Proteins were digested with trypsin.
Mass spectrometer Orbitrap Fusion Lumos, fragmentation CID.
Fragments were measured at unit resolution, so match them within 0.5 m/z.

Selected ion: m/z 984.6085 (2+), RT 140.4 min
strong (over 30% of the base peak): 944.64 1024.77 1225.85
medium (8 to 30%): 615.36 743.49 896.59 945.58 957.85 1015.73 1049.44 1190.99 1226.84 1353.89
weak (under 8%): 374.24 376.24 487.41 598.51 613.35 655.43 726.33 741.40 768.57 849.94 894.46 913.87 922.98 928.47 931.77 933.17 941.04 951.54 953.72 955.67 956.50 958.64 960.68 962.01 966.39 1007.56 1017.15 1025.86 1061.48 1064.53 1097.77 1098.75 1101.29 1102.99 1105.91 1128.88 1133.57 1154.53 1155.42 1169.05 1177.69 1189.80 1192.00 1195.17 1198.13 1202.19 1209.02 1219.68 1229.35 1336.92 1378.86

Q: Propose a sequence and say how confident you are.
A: LFLLQQPLAPSGLTLK[TMT6plex]
Estimated confidence: confident, 99%

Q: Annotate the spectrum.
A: 374.24 -> b3 | 376.24 -> y1 | 487.41 -> b4 | 598.51 -> b5-NH3 | 615.36 -> b5 | 743.49 -> b6 | 944.64 -> y7 | 945.58 -> y7 13C | 953.72 -> b8 | 1007.56 -> b9-NH3 | 1015.73 -> y8 | 1024.77 -> b9 | 1025.86 -> b9 13C | 1128.88 -> y9 | 1225.85 -> y10 | 1226.84 -> y10 13C | 1336.92 -> y11-NH3 | 1353.89 -> y11 | 1378.86 -> b13

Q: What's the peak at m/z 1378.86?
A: m/z 1378.86 corresponds to b13, i.e. the first 13 residues (LFLLQQPLAPSGL), charge 1+.

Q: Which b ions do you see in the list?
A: b3, b4, b5, b6, b8, b9 and b13.

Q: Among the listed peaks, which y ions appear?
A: y1, y7, y8, y9, y10 and y11.